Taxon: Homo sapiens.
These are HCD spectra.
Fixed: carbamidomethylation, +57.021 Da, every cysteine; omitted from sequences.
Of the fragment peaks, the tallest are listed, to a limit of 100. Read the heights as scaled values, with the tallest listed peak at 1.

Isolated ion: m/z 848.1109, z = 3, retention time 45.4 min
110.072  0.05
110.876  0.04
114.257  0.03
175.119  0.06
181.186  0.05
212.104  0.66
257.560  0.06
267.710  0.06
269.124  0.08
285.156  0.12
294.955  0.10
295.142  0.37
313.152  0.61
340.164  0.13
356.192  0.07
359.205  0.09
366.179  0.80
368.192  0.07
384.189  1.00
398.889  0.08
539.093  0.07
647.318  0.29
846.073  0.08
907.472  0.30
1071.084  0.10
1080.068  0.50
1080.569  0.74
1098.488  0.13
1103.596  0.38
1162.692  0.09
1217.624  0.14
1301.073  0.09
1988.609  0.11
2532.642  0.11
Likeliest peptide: PNTAPPTPELHGINPVFLSSNPSR (fairly confident, 90%)
PTMs: none
Formula: C113H176N32O35
Theoretical neutral mass: 2541.2976 Da
Bond coverage: 9 of 23
Protein match: Polyhomeotic-like protein 1 (PHC1, P78364)
Location: 916-939
Taxon: Homo sapiens
Observed mass: 2541.311 Da
Order not shown by the fragments: P1-N2, P5-I13, P15-V16, F17-L18, S19-N21, P22-S23
Fragment ions: 175.119 is y1; 359.205 is y3; 647.318 is y6; 907.472 is y8; 1103.596 is y10; 1217.624 is y11; 1080.068 is y20²⁺; 212.104 is b2; 313.152 is b3; 384.189 is b4; 295.142 is b3-H2O; 366.179 is b4-H2O; 285.156 is a3; 356.192 is a4; 110.072 is immonium H; 1080.569 is y20²⁺ 13C